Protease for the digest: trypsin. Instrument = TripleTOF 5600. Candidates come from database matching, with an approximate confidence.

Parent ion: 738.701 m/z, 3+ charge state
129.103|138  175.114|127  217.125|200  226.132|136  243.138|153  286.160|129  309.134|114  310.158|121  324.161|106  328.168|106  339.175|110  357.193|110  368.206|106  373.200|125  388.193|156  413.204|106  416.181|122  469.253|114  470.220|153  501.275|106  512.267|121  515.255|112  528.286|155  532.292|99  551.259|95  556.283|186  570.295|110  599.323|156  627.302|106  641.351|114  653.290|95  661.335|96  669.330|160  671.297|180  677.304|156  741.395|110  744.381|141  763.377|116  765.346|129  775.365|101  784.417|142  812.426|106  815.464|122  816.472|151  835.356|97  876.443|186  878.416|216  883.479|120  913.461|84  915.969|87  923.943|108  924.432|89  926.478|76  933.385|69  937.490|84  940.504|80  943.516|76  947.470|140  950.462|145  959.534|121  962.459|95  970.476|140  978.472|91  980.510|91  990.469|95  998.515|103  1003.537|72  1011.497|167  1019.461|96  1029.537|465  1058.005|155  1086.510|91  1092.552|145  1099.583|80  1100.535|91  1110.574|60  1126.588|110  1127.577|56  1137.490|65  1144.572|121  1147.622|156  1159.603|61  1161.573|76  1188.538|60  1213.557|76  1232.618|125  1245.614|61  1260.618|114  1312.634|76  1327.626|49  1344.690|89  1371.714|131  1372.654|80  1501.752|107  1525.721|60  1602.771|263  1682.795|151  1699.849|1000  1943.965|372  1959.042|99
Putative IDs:
#1 VGGGPFPTELDDEVGQGIRDR 90%
Theoretical neutral mass: 2213.0713 Da
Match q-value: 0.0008
Observed mass: 2213.081 Da
Matched peaks:
* 129.103 = a2
* 515.255 = b6
* 599.323 = y5-NH3
* 784.417 = y7-NH3
* 883.479 = y8-NH3
* 923.943 = y16(2+)
* 937.490 = b10-H2O
* 1011.497 = b20-H2O(2+)
* 1029.537 = y9
* 1058.005 = y20(2+)
* 1144.572 = y10
* 1501.752 = y13
* 1602.771 = y14
* 1682.795 = y15-NH3
* 1699.849 = y15
* 1943.965 = y17